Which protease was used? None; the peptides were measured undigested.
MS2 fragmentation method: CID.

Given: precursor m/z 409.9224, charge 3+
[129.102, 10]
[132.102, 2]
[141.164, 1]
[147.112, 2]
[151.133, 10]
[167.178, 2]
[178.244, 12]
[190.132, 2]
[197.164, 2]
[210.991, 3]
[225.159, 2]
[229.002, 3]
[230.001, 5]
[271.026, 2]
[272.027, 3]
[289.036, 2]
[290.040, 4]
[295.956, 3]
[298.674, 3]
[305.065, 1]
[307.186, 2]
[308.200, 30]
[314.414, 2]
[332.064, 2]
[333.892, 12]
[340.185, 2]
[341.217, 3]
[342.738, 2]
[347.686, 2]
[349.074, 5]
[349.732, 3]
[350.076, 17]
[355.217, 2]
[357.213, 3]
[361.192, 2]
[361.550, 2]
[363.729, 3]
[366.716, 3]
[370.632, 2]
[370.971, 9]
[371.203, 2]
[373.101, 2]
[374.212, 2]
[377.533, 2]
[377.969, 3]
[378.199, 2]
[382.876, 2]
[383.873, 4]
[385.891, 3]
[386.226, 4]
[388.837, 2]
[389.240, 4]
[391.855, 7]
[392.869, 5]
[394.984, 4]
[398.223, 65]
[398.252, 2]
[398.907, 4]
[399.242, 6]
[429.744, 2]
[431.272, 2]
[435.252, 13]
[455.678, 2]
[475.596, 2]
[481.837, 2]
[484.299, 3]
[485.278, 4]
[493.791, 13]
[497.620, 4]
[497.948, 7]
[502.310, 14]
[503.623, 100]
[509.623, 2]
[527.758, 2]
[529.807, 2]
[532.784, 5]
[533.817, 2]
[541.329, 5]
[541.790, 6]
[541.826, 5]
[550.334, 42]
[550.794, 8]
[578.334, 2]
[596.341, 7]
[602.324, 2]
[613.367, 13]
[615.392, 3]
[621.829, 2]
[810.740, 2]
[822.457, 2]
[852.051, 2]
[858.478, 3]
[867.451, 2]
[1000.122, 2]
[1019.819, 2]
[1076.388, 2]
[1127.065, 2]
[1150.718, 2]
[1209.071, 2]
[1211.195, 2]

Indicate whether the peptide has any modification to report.
No modifications to list.

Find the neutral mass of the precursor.
1226.745 Da, the result of (m/z minus 1.00728) times 3.

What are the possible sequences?
KLKQDIARQK
Confidence: secure, 99%

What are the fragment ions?
147.112,y1
431.272,y3
502.310,y4
615.392,y5
308.200,y5++
858.478,y7
429.744,y7++
493.791,y8++
550.334,y9++
613.367,b5
307.186,b5++
363.729,b6++
399.242,b7++
541.329,b9++
129.102,y1-H2O
484.299,y4-H2O
485.278,y4-NH3
541.826,y9-NH3++
225.159,b2-NH3
596.341,b5-NH3
298.674,b5-NH3++
355.217,b6-NH3++